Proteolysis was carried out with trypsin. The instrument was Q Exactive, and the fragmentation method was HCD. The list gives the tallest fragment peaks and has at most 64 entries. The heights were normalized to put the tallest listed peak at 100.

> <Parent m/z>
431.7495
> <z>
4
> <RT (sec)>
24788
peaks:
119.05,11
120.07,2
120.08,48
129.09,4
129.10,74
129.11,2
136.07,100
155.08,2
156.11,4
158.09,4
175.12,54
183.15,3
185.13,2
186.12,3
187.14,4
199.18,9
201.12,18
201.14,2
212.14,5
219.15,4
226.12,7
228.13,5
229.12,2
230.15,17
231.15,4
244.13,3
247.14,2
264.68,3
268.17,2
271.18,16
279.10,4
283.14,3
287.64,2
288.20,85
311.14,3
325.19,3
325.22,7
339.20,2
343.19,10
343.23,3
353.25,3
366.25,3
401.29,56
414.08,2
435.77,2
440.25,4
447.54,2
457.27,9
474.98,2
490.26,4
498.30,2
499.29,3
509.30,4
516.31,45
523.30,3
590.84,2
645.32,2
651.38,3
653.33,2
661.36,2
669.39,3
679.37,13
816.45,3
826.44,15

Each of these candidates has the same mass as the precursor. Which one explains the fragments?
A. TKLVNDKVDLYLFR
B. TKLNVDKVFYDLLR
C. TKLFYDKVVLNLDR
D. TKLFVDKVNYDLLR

B (TKLNVDKVFYDLLR). Matching the b and y ions to the spectrum gives 4 for A, 11 for B, 3 for C and 9 for D.

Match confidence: very strong
What each peak is: y(1) 175.12, y(2) 288.20, y(3) 401.29, y(3) 2+ 201.14, y(4) 516.31, y(5) 679.37, y(6) 826.44, b(2) 230.15, b(3) 343.23, b(4) 457.27, b(9) 2+ 523.30, y(1)-NH3 158.09, y(2)-NH3 271.18, y(4)-H2O 498.30, y(4)-NH3 499.29, y(5)-H2O 661.36, b(2)-H2O 212.14, b(3)-H2O 325.22, b(4)-NH3 440.25, DL-CO internal 201.12, VF-CO internal 219.15, LN internal 228.13, DL internal 229.12, DK internal 244.13, VF internal 247.14, YD internal 279.10, FY-CO internal 283.14, FY internal 311.14, VDK internal 343.19, DKVF internal 490.26, F immonium 120.08, R immonium 129.11, Y immonium 136.07